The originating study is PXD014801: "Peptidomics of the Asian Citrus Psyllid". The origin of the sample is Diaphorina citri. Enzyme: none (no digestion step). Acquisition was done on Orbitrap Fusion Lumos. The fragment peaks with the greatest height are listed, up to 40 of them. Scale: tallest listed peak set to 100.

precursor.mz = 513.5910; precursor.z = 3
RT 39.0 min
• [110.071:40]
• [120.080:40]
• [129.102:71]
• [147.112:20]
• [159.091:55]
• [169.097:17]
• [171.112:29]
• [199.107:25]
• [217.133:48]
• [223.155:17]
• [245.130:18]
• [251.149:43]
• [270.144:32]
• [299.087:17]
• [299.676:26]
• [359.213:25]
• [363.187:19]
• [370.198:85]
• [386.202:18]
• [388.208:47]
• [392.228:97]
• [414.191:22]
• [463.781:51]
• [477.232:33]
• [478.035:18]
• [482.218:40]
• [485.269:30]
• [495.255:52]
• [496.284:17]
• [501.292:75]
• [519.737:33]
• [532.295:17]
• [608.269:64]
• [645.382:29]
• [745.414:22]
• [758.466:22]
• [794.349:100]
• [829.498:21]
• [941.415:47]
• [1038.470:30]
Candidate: HIHLPFWMNSEK
Est. probability: 99%
Molecular formula: C72H103N19O17S | Precursor error: +0.8 ppm | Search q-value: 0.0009 | Taxon: Diaphorina citri | Neutral mass: 1537.751 Da | Stretches of unproven order: H1-I2, S10-E11
Fragment matches:
• [110.071:40] <imm(H)>
• [120.080:40] <imm(F)>
• [129.102:71] <y1-H2O>
• [147.112:20] <y1>
• [159.091:55] <imm(W)>
• [169.097:17] <?>
• [171.112:29] <?>
• [199.107:25] <?>
• [217.133:48] <internal PF-CO>
• [223.155:17] <a2>
• [245.130:18] <internal PF>
• [251.149:43] <b2>
• [270.144:32] <?>
• [299.087:17] <?>
• [299.676:26] <b5²⁺>
• [359.213:25] <?>
• [363.187:19] <y3>
• [370.198:85] <b3-H2O>
• [386.202:18] <?>
• [388.208:47] <b3>
• [392.228:97] <?>
• [414.191:22] <?>
• [463.781:51] <?>
• [477.232:33] <y4>
• [478.035:18] <?>
• [482.218:40] <?>
• [485.269:30] <?>
• [495.255:52] <?>
• [496.284:17] <?>
• [501.292:75] <b4>
• [519.737:33] <y8²⁺>
• [532.295:17] <?>
• [608.269:64] <y5>
• [645.382:29] <?>
• [745.414:22] <b6>
• [758.466:22] <?>
• [794.349:100] <y6>
• [829.498:21] <?>
• [941.415:47] <y7>
• [1038.470:30] <y8>